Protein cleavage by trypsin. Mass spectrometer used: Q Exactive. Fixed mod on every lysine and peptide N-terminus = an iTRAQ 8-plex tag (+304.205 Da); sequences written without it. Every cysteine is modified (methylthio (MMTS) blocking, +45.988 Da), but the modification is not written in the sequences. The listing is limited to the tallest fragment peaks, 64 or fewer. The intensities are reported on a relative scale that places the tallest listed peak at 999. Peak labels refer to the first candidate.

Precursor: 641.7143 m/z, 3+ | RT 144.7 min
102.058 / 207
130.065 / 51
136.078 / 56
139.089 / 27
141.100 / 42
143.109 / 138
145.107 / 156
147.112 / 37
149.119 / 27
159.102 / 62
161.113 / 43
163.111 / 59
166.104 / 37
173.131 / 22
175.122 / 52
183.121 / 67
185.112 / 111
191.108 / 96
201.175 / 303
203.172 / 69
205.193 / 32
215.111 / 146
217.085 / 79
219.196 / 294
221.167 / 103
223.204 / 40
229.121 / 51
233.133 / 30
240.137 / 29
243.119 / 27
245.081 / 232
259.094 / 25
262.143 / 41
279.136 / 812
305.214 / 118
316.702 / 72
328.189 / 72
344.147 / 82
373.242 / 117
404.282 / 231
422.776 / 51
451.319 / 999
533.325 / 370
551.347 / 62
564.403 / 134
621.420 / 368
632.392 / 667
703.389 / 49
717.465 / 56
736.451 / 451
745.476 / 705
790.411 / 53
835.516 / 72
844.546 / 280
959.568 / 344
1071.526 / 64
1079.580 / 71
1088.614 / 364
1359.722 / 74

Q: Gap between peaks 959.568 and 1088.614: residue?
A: A difference of 129.046 is observed; it matches glutamate (E), residue mass 129.043.

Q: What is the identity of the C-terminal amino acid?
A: Lysine, symbol K.

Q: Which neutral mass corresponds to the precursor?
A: 1922.121 Da; that is (m/z − 1.00728) times 3.

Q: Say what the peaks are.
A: [(451.319, "y1+"), (564.403, "y2+"), (621.420, "y3+"), (736.451, "y4+"), (835.516, "y5+"), (1079.580, "y7+"), (404.282, "b1+"), (533.325, "b2+"), (632.392, "b3+"), (745.476, "b4+"), (844.546, "b5+"), (959.568, "b6+"), (1088.614, "b7+"), (1359.722, "b10+"), (328.189, "LVD internal"), (344.147, "VDE internal"), (305.214, "intact tag")]

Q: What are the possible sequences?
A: VEVLVDEVDGLK
Probability correct: 0.99